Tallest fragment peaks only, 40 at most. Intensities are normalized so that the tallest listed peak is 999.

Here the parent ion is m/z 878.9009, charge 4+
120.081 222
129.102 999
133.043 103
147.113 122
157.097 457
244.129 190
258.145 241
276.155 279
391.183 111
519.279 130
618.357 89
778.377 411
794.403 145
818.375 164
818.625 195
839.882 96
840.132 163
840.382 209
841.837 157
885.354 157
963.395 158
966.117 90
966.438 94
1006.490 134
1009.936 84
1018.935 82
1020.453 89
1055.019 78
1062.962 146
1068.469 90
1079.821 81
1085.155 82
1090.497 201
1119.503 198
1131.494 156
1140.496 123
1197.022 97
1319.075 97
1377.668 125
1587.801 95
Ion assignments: 129.102 -> a2, 133.043 -> C(cam) immonium, 147.113 -> y1, 157.097 -> b2, 244.129 -> b3, 258.145 -> y2-H2O, 276.155 -> y2, 391.183 -> y3, 519.279 -> y4, 778.377 -> y6, 794.403 -> y14++, 839.882 -> y28++++, 840.132 -> y28++++ isotope, 840.382 -> y28++++ 2nd isotope, 963.395 -> b16++, 1006.490 -> y8, 1068.469 -> b18++, 1079.821 -> b28+++, 1090.497 -> y27+++, 1119.503 -> y28+++, 1131.494 -> b20-H2O++, 1140.496 -> b20++, 1197.022 -> b21++, 1377.668 -> y12, 1587.801 -> y14
Assignment: GVSPNYPRPC(+57.02)QPC(+57.02)HC(+57.02)DPIGSLNEVC(+57.02)VKDEK (prob. 90%)
PTMs: carbamidomethylation on C10, carbamidomethylation on C13, carbamidomethylation on C15 and carbamidomethylation on C25; Molecular formula: C146H230N44O49S4; Intensity explained: 74%; Bonds covered: 12 of 29; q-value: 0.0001; Neutral mass: 3511.574 Da; Residues whose order the peaks leave open: G1-V2, P4-D16, P17-I18, G19-S20, E23-V24, C25-V26

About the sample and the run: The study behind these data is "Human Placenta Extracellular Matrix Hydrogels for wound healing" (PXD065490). The sample comes from Homo sapiens. The peptides come from proteins digested with trypsin. The mass spectrometer used for acquisition was Orbitrap Exploris 480.